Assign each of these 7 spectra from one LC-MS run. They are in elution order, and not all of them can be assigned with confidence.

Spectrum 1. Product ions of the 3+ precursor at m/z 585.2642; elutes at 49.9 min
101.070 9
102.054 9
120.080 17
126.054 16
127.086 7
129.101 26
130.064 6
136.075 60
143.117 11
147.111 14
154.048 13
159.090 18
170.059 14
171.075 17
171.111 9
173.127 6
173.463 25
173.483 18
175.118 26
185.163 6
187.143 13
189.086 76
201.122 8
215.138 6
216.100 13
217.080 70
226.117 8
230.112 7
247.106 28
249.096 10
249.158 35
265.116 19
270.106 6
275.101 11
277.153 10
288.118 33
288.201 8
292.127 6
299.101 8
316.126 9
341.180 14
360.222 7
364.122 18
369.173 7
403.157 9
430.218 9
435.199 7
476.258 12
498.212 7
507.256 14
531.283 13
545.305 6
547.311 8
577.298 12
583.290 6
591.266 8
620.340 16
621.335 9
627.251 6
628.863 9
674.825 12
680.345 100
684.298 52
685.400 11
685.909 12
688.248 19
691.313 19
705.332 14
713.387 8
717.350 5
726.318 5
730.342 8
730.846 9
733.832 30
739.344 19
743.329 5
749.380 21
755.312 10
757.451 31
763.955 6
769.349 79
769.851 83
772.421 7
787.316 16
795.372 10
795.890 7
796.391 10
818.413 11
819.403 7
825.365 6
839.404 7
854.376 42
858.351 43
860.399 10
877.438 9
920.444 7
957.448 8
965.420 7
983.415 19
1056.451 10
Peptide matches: {"SEAVGERDDDPNFFR": 0.99}
Protein: Glutamate dehydrogenase (ROHU_019788, A0A498N0H7) | Position in protein: 40-54 | Precursor neutral mass: 1752.771 Da
Assigned peaks: 680.35 [y5], 769.85 [y13 2+ iso1], 769.35 [y13 2+], 189.09 [a2], 217.08 [b2], 684.30 [y11 2+], 288.12 [b3], 733.83 [y12 2+], 175.12 [y1], 120.08 [imm F], 795.37 [y6], 102.05 [imm E], 591.27 [y9 2+], 369.17 [b4-H2O], 825.37 [y14-NH3 2+], 583.29 [y4], 270.11 [b3-H2O]

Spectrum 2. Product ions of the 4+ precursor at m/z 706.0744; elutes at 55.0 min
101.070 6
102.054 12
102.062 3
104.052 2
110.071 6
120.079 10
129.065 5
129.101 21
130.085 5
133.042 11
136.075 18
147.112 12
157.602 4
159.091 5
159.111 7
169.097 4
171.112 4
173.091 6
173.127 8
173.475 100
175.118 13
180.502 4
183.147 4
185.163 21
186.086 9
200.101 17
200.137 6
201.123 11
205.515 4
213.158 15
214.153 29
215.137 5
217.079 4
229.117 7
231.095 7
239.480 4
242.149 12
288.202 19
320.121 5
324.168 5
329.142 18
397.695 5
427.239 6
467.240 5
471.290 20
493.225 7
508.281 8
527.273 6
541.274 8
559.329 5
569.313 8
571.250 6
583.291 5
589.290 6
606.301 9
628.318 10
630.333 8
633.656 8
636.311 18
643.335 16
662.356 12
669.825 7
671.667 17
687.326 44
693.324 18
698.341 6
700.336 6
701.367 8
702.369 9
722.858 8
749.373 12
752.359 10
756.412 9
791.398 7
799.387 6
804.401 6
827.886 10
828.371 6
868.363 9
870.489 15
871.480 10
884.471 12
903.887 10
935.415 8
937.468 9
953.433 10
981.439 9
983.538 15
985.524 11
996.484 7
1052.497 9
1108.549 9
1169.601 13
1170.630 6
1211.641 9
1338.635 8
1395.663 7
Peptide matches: {"VHSPSGALEEC(cam)C(cam)VTEIDED(cam)KYAVR": 0.15, "VHSPSGALEEC(cam)C(cam)VTEIDEDK(cam)YAVR": 0.15, "VHSPSGALEEC(cam)C(cam)VTEIDE(cam)DKYAVR": 0.10}
Precursor neutral mass: 2820.268 Da
Assigned peaks (first sequence): 136.08 [imm Y], 636.31 [b7], 175.12 [y1], 102.05 [imm E], 133.04 [imm C(cam)], 827.89 [y13 2+], 1052.50 [y8], 937.47 [y7], 508.28 [y4], 1395.66 [y11], 791.40 [y6-NH3], 698.34 [y11 2+], 110.07 [imm H], 583.29 [y9 2+], 324.17 [b3]

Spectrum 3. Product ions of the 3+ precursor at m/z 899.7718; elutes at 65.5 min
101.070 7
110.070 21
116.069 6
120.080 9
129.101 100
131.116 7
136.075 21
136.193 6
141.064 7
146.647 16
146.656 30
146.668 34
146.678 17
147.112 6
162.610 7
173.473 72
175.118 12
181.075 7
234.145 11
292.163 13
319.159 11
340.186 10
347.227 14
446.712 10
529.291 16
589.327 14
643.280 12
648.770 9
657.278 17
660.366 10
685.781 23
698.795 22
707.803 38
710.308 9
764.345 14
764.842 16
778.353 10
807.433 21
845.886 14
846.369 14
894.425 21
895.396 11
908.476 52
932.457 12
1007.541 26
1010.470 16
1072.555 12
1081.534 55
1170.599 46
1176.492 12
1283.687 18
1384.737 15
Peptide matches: {"C(pyrocam)TYKPTQEGQHTIYVTFAGGQISK": 0.70}
Precursor neutral mass: 2696.294 Da
Assigned peaks: 129.10 [y1-H2O], 1081.53 [y20 2+], 908.48 [y9], 1170.60 [y11], 707.80 [b12 2+], 1007.54 [y10], 698.80 [b12-H2O 2+], 110.07 [imm H], 136.08 [imm Y], 807.43 [y8], 1283.69 [y12], 657.28 [b11 2+], 1010.47 [b17-H2O 2+], 764.84 [b13 2+ iso1], 1384.74 [y13], 845.89 [b14 2+], 589.33 [y6], 347.23 [y3], 764.35 [b13 2+], 292.16 [int(YK)], 1176.49 [b10], 895.40 [b15 2+], 234.15 [y2], 660.37 [y7], 120.08 [imm F], 648.77 [b11-NH3 2+], 101.07 [imm Q], 147.11 [y1]

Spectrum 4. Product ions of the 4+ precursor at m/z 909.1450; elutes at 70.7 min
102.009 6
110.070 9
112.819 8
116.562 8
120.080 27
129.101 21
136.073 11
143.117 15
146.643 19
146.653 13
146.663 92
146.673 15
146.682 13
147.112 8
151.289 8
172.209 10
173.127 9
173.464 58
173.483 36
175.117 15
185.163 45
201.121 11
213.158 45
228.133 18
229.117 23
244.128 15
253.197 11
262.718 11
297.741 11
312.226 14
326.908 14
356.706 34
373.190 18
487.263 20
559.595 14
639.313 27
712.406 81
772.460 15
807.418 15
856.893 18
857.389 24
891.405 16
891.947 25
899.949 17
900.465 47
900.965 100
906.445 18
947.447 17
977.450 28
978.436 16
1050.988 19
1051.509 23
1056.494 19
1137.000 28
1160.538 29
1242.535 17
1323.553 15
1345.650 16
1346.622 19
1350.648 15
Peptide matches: {"IVVEMEN(deam)GDDEEGDFGDEDLFHQQGDPKPQSR": 0.90}
Precursor neutral mass: 3632.551 Da
Assigned peaks: 712.41 [y6], 213.16 [b2], 185.16 [a2], 356.71 [y6 2+], 1137.00 [y20 2+], 977.45 [y17 2+], 639.31 [y11 2+], 120.08 [imm F], 487.26 [y4], 1050.99 [y18 2+], 1323.55 [y23 2+], 175.12 [y1], 244.13 [y4 2+], 312.23 [b3], 110.07 [imm H]

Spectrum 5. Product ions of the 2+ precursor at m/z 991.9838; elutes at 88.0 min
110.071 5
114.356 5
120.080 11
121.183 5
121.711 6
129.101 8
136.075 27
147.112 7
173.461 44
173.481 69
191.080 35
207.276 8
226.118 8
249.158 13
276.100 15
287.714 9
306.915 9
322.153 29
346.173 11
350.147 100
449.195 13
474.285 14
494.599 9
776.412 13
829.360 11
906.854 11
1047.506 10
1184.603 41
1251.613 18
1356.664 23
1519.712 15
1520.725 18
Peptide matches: {"YWIYGDPEADAQVLDVK picked at isotope +1": 0.90}
Protein: Integrin beta (ROHU_036626, A0A498N603) | Position in protein: 1240-1256 | Precursor neutral mass: 1981.953 Da (M+1 peak)
Assigned peaks: 350.15 [b2], 1184.60 [y11], 322.15 [a2], 136.08 [imm Y], 1356.66 [y13], 1520.73 [y14 iso1], 1519.71 [y14], 474.29 [y4], 129.10 [y1-H2O], 147.11 [y1]

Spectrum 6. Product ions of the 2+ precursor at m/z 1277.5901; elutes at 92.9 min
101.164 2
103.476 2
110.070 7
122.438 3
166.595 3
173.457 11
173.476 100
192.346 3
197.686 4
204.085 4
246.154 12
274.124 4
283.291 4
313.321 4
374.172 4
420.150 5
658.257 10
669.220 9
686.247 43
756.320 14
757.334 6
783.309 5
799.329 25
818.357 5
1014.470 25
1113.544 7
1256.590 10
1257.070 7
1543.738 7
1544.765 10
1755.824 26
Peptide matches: {"(carb)-FNDEHIPDSPFVVPVASPSDDAR": 0.40}
Precursor neutral mass: 2553.166 Da
Assigned peaks: 686.25 [b5], 1014.47 [y10], 799.33 [b6], 246.15 [y2], 658.26 [a5], 669.22 [b5-NH3], 110.07 [imm H], 1113.54 [y11], 818.36 [y8], 420.15 [b3]

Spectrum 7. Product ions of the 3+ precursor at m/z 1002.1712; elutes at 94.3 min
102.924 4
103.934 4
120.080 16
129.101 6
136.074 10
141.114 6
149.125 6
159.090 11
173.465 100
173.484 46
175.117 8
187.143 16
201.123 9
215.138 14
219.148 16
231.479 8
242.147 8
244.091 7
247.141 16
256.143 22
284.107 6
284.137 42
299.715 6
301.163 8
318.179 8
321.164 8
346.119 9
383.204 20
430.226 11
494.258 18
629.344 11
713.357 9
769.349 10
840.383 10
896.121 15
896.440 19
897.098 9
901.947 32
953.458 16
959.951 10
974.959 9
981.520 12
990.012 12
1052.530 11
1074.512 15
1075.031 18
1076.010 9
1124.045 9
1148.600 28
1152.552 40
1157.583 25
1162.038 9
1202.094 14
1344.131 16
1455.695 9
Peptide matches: {"VFAPWVGVTEDPVTGSAHTVLAGYWSEK picked at isotope +1": 0.90}
Precursor neutral mass: 3003.492 Da (M+1 peak)
Assigned peaks: 1152.55 [y22 2+], 901.95 [y17 2+], 383.20 [int(PWV)], 247.14 [b2], 953.46 [y8], 219.15 [a2], 120.08 [imm F], 1074.51 [y20 2+], 1202.09 [y23 2+], 1052.53 [y9], 159.09 [imm W], 136.07 [imm Y], 840.38 [y7], 769.35 [y6], 1124.05 [y21 2+], 346.12 [int(TED)], 318.18 [b3], 242.15 [int(LAG)], 129.10 [y1-H2O]

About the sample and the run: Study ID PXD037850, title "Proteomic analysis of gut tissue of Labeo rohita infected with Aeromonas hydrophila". The sample was sourced from Labeo rohita. Sample conditions: material: intestine tissue; treatment: vehicle (PBS injection); time: 48 hours post infection. The digest was prepared with trypsin. Instrument: Orbitrap Fusion, HCD.